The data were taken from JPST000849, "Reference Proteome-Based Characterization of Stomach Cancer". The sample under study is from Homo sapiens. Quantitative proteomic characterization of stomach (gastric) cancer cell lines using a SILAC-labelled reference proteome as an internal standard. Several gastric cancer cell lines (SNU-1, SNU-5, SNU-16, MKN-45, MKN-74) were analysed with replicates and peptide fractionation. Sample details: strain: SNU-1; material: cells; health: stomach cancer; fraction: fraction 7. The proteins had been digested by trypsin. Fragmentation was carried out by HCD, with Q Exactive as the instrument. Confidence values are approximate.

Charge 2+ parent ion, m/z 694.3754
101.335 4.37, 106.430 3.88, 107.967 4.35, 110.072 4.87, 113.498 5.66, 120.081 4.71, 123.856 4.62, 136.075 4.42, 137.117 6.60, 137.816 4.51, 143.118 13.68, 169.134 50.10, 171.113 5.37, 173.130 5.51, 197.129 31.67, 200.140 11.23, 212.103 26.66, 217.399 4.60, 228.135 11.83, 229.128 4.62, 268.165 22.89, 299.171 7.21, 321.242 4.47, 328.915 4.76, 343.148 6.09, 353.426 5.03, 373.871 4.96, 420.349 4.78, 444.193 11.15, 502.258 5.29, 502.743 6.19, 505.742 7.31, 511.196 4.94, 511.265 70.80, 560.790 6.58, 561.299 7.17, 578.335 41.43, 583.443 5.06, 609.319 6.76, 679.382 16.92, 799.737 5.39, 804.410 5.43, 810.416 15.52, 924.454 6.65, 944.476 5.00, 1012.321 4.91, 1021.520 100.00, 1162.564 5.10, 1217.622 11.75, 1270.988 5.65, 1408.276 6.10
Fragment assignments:
mz,ion
679.38,y7
924.45,y9 +NM
1021.52,y10 +P
511.27,y10++
560.79,y11++ +V
1217.62,y12 +P
609.32,y12++
171.11,b2 +AV
268.17,b3 +P
578.34,b6 +VPN
810.42,b8 +MT
502.26,y10-H2O++
502.74,y10-NH3++
561.30,b6-NH3
143.12,a2
169.13,int. VP-CO
197.13,int. VP
212.10,int. PN
444.19,int. PNMT
Peptide: AVPVPNMTPSGVGR[+6.0201]
Estimated confidence: high, 99%
Modified residues: a heavy SILAC label on R14
Chemical formula: C53[13C]6H100N18O18S
Explained intensity: 72%
From protein: Pyridoxal-dependent decarboxylase domain-containing protein 1 (PDXDC1, Q6P996)
Residues: 407-420
Taxon: Homo sapiens
Measured neutral mass: 1386.736 Da
Order taken from the database: A1-V2, P9-R14